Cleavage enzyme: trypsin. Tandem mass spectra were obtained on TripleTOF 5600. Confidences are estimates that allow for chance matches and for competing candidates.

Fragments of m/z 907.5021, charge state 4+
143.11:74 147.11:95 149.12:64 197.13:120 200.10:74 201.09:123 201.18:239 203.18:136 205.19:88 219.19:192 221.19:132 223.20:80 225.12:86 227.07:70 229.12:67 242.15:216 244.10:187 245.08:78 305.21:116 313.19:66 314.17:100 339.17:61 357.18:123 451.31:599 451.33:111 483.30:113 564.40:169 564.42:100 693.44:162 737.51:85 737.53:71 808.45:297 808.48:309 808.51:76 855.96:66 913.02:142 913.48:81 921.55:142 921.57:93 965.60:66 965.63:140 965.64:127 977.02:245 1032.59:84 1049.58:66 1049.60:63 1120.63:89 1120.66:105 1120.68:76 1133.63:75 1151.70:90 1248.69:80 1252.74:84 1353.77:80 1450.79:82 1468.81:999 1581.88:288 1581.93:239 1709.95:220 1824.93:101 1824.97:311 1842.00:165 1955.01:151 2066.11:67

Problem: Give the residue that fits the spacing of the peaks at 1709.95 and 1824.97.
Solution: The match is aspartate (D): gap 115.02, residue mass 115.03.

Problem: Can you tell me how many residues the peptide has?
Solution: It has 24 residues.

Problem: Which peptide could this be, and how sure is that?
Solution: [+304.2054]-K[+304.2054]LDGETTDLQDQIAELQAQIDELK[+304.2054]
Match probability: 0.99

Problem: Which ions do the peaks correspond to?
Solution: 200.10 -> int QA | 229.12 -> int LD | 305.21 -> cleaved tag | 357.18 -> int DLQ | 451.31 -> y1 | 564.40 -> y2 | 693.44 -> y3 | 737.51 -> b1 | 808.48 -> y4 | 921.55 -> y5 | 965.63 -> b3 | 977.02 -> b12++ | 1032.59 -> y6-NH3 | 1049.60 -> y6 | 1120.66 -> y7 | 1133.63 -> b15++ | 1151.70 -> b5 | 1248.69 -> y8 | 1252.74 -> b6 | 1353.77 -> b7 | 1450.79 -> b8-H2O | 1468.81 -> b8 | 1581.88 -> b9 | 1709.95 -> b10 | 1824.97 -> b11 | 2066.11 -> b13

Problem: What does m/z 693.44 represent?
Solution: The ion observed at m/z 693.44 is y3. It represents the last 3 residues (ELK), charge 1+.

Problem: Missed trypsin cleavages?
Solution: 1, located after K1.